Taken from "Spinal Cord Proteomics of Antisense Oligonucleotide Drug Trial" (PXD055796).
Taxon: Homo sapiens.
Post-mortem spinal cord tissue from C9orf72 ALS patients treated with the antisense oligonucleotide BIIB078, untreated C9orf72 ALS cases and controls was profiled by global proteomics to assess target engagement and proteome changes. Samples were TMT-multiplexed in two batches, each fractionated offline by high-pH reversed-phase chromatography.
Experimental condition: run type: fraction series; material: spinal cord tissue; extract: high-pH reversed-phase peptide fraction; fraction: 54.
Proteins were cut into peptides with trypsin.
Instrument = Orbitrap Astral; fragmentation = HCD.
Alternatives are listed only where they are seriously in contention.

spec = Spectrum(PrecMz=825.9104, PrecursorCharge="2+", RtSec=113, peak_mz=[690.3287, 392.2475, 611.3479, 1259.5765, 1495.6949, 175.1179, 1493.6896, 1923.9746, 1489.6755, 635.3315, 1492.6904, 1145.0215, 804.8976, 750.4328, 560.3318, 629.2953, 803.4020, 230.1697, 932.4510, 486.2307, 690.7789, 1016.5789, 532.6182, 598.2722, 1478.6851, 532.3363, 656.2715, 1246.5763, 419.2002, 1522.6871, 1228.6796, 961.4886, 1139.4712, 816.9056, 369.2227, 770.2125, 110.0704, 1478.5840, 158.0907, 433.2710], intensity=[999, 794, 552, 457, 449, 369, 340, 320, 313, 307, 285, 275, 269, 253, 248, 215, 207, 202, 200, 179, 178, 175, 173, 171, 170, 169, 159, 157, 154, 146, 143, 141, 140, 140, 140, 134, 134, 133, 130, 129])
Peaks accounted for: 690.33 is y6 | 392.25 is b1 | 1259.58 is y12 | 175.12 is y1 | 560.33 is b3 | 532.34 is a3 | 961.49 is b7 | 816.91 is precursor-H2O++ | 158.09 is y1-NH3
Sequence: [+304.2071]-SPASQADGQSGWR - probable, 90%
PTMs: a TMTpro tag on the N-terminus | Formula: C63[13C]7H108N20[15N]2O24 | Monoisotopic mass: 1649.8082 Da | Error: -1.2 ppm | Explained intensity: 34% | Backbone bonds with an ion: 4 of 12 | From protein: Transcriptional repressor NF-X1 (NFX1, Q12986) | Protein positions: 392-404 | Neutral mass: 1649.806 Da | Residues the ladder does not order: P2-A3, S4-D7, G8-W12